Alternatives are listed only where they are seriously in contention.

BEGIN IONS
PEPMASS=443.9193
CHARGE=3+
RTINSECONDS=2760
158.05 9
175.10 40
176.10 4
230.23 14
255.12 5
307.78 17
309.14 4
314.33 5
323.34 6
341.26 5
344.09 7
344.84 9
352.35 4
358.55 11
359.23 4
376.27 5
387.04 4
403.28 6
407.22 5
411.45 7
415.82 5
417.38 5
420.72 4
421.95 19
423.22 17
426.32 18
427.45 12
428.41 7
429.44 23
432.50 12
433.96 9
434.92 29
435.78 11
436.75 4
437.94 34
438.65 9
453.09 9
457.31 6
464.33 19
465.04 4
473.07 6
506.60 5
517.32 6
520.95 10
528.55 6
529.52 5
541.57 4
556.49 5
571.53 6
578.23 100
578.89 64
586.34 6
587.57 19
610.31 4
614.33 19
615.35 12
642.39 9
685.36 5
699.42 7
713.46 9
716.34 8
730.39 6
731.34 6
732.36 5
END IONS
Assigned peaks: [(158.05, "y1-NH3"), (175.10, "y1"), (307.78, "y5++"), (403.28, "y3"), (437.94, "p-H2O+++"), (517.32, "y4"), (520.95, "b8++"), (578.23, "b9++"), (614.33, "y5"), (685.36, "y6"), (716.34, "b5")]
Leading candidate: [TMT6plex]-RTASAPNLDR, near certain, 99%
Formula: C52[13C]4H97N18[15N]O18; Theoretical neutral mass: 1328.7364 Da; Bond coverage: 6 of 9; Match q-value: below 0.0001; From protein: Isoform 2 of Liprin-beta-1 (PPFIBP1, Q86W92-2); Position in protein: 520-529; Protein's organism: Homo sapiens; Measured neutral mass: 1328.736 Da; Stretches of unproven order: R1-S4

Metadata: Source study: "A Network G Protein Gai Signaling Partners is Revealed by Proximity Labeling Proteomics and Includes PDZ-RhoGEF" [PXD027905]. Species of origin: Homo sapiens. Proteins were subjected to digestion with trypsin. Fragmentation by CID; spectra measured on Orbitrap Fusion. Low-resolution MS/MS; allow 0.5 m/z on fragment masses.